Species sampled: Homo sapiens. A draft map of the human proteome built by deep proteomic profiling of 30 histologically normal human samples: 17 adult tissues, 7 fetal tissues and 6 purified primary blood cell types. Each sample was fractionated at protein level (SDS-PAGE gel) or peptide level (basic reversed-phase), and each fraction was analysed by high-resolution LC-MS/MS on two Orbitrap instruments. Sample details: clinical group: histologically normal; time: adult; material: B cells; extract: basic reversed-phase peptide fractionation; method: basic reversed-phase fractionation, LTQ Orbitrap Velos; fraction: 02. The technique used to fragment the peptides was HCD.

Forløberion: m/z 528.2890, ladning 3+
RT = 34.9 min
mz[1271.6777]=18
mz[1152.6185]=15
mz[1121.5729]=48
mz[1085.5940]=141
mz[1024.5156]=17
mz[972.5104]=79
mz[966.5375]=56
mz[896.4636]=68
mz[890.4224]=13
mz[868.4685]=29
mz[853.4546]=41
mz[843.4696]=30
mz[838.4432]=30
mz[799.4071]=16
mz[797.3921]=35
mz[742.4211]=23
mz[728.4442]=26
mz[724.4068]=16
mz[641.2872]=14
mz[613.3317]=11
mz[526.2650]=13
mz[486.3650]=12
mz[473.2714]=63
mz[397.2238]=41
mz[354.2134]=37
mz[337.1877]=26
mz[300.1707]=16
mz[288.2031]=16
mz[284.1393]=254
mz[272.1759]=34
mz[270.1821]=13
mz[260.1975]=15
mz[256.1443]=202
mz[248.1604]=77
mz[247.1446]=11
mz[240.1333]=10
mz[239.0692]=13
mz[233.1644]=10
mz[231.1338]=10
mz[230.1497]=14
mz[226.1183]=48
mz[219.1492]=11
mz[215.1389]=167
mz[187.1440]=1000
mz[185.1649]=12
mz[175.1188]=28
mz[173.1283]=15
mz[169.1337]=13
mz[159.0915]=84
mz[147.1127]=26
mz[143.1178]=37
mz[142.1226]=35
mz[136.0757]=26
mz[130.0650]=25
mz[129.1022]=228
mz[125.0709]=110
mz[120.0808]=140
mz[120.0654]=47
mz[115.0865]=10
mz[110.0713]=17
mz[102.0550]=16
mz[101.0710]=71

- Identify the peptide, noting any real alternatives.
  TIPWLEDRVPQKT
Estimated confidence: 99%
Other contenders: none

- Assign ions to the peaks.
  101.0710: imm Q
102.0550: y1-H2O
120.0654: y1
159.0915: imm W
187.1440: a2
215.1389: b2
226.1183: int. PQ
230.1497: y2-H2O
231.1338: y2-NH3
248.1604: y2
256.1443: int. PW-CO
272.1759: int. WL-CO
284.1393: int. PW
300.1707: int. WL
354.2134: int. PQK
397.2238: int. IPW
473.2714: y4
526.2650: int. PWLE
728.4442: y6
797.3921: int. PWLEDR
843.4696: y7
972.5104: y8
1085.5940: y9
1271.6777: y10

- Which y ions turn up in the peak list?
  y1, y2, y4, y6, y7, y8, y9 and y10.

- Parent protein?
  Alpha-actinin-4 (ACTN4, O43707), residues 312 to 324.

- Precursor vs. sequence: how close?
  Error in ppm: -4.0 (calculated m/z 528.2911).